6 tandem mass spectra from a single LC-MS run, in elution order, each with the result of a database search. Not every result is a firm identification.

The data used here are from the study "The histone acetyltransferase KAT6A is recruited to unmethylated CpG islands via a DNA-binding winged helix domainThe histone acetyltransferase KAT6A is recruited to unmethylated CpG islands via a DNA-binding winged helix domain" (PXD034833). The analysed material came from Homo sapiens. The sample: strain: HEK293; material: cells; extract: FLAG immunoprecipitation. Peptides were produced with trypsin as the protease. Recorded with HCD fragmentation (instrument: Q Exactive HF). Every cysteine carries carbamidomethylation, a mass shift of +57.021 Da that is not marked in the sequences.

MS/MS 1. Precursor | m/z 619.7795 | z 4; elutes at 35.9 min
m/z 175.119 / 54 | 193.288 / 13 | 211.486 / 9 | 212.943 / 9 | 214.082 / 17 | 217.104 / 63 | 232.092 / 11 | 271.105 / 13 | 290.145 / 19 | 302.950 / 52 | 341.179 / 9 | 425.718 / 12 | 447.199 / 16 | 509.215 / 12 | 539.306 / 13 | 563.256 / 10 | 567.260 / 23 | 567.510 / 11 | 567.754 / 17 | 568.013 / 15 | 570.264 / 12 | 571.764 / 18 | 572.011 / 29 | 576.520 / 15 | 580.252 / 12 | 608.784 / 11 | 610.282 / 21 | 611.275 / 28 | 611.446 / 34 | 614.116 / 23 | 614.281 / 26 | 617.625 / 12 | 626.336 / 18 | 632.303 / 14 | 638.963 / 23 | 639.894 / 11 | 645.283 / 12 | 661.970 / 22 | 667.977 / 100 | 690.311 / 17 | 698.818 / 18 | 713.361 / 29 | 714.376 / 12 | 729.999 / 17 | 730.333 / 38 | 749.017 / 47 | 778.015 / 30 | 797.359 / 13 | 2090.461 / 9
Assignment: SGSGWSSSRGPYESGSGHSSGLGHR
Chance of being right: 0.90
Peak annotations: {"175.12": "y1", "214.08": "b3-H2O", "232.09": "b3", "271.11": "b4-H2O", "425.72": "y8 2+", "539.31": "y5", "626.34": "y6", "638.96": "y19 3+", "667.98": "y20 3+", "713.36": "y7", "730.00": "y21 3+", "730.33": "y21 3+ iso1", "749.02": "y22 3+", "778.02": "y23 3+"}

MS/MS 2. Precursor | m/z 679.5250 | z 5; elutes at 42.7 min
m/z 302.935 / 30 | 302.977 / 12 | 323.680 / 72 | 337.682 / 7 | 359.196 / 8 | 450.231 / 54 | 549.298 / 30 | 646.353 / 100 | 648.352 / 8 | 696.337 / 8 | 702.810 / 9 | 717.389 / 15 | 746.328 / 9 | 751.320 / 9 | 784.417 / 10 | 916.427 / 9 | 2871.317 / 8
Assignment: no confident match

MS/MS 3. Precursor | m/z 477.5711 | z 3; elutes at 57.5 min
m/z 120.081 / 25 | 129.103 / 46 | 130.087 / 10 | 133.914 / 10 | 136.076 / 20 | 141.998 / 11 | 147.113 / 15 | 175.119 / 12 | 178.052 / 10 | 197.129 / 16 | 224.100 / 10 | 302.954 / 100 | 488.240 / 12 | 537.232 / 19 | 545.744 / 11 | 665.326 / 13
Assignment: QLVDYFKDSGMK
Chance of being right: 0.90
Peak annotations: {"120.08": "immonium F", "129.10": "y1-H2O", "130.09": "y1-NH3", "136.08": "immonium Y", "147.11": "y1", "488.24": "y8 2+", "537.23": "y5", "545.74": "y9 2+", "665.33": "y6"}

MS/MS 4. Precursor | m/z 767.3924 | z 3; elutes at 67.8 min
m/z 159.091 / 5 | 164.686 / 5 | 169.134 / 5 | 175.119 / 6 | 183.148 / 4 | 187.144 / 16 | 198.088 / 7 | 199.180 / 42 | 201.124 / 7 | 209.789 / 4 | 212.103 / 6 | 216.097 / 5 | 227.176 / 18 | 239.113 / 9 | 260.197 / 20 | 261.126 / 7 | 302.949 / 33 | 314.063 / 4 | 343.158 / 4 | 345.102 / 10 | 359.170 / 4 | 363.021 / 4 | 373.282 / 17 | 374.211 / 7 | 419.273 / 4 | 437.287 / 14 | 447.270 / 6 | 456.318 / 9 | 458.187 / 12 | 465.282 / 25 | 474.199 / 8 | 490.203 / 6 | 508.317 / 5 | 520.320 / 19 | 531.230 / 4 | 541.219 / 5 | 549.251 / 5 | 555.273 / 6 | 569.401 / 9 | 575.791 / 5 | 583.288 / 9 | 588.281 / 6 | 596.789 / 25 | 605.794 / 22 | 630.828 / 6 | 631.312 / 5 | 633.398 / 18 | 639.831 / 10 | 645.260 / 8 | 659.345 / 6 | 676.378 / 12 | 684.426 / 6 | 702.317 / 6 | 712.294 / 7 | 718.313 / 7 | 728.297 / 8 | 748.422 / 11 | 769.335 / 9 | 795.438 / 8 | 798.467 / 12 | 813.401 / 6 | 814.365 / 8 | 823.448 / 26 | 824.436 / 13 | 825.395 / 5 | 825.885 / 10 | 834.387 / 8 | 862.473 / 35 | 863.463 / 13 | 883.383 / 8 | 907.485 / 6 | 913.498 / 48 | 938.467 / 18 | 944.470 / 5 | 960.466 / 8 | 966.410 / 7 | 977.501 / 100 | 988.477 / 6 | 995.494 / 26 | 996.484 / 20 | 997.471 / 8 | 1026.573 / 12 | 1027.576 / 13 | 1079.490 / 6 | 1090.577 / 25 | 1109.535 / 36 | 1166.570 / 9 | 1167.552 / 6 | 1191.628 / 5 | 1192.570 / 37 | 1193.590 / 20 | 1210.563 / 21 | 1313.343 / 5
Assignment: none found

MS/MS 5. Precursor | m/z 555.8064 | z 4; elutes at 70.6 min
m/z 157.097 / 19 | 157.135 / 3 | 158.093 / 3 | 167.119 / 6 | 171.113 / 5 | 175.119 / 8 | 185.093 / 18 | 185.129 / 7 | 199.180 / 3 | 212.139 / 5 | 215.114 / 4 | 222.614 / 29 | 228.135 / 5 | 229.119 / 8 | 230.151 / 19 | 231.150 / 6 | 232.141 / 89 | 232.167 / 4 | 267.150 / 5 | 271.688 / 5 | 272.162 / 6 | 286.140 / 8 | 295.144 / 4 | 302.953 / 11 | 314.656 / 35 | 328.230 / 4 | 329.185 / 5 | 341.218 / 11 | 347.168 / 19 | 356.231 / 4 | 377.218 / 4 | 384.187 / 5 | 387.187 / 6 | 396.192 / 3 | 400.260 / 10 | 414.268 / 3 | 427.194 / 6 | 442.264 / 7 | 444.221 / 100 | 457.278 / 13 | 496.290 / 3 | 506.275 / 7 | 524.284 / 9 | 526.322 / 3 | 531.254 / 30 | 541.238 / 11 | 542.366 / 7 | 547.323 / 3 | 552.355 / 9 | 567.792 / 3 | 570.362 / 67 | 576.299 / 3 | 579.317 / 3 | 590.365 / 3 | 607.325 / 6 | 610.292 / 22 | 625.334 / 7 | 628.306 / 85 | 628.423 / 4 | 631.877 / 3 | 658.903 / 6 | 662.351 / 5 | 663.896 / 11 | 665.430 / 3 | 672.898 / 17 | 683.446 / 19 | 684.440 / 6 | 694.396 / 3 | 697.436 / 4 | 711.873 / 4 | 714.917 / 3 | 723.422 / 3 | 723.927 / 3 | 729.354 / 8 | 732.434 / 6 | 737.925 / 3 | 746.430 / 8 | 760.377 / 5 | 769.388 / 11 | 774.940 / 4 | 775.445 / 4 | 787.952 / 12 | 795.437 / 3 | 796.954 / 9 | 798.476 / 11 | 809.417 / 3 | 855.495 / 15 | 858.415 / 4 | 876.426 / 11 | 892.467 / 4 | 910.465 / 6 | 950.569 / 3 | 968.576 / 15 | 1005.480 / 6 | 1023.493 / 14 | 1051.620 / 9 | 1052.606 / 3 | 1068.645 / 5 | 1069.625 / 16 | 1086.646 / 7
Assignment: KTK[Acetyl]GLIDGLTKFFTPSPDGR
Chance of being right: 0.50
Also possible: [Acetyl]-KTKGLIDGLTKFFTPSPDGR - 0.45
The fragments leave the site open.
Peak annotations (first sequence): {"157.10": "PS-CO internal", "158.09": "y1-NH3", "171.11": "GL internal", "175.12": "y1", "185.09": "PS internal", "212.14": "b2-H2O", "215.11": "y2-NH3", "222.61": "y4 2+", "228.14": "K[Acetyl]G internal", "229.12": "ID internal", "230.15": "b2", "232.14": "y2", "267.15": "FF-CO internal", "272.16": "TK[Acetyl] internal", "286.14": "IDG internal", "295.14": "FF internal", "314.66": "y6 2+", "329.19": "TK[Acetyl]G internal", "341.22": "K[Acetyl]GL internal", "347.17": "y3", "377.22": "TKF internal", "387.19": "DGLT internal", "396.19": "FFT internal", "400.26": "b3", "427.19": "y4-NH3", "442.26": "TK[Acetyl]GL internal", "444.22": "y4", "457.28": "b4", "524.28": "TKFF internal", "531.25": "y5", "542.37": "a5", "552.36": "b5-H2O", "570.36": "b5", "576.30": "y10 2+", "590.37": "b11-H2O 2+", "610.29": "y6-H2O", "628.31": "y6", "663.90": "b12-H2O 2+", "665.43": "b6-H2O", "672.90": "b12 2+", "683.45": "b6", "711.87": "y13 2+", "729.35": "y7", "737.93": "b13-NH3 2+", "746.43": "b13 2+", "760.38": "y14-H2O 2+", "769.39": "y14 2+", "787.95": "b14-H2O 2+", "796.95": "b14 2+", "798.48": "b7", "855.50": "b8", "858.42": "y8-H2O", "876.43": "y8", "950.57": "b9-H2O", "968.58": "b9", "1005.48": "y9-H2O", "1023.49": "y9", "1051.62": "b10-H2O", "1052.61": "b10-NH3", "1069.63": "b10"}

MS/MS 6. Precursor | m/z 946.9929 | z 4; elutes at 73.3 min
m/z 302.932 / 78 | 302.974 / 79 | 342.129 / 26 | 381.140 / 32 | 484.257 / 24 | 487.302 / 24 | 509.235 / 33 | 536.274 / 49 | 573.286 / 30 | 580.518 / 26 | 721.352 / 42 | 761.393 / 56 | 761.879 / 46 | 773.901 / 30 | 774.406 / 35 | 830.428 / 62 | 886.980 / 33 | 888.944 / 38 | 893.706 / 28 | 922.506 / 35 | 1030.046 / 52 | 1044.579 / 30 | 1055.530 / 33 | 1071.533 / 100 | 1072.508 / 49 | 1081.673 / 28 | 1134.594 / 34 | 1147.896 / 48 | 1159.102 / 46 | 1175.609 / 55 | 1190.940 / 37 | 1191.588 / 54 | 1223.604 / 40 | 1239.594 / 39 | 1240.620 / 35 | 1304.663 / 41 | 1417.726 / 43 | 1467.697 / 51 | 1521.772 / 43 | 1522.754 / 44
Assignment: unidentified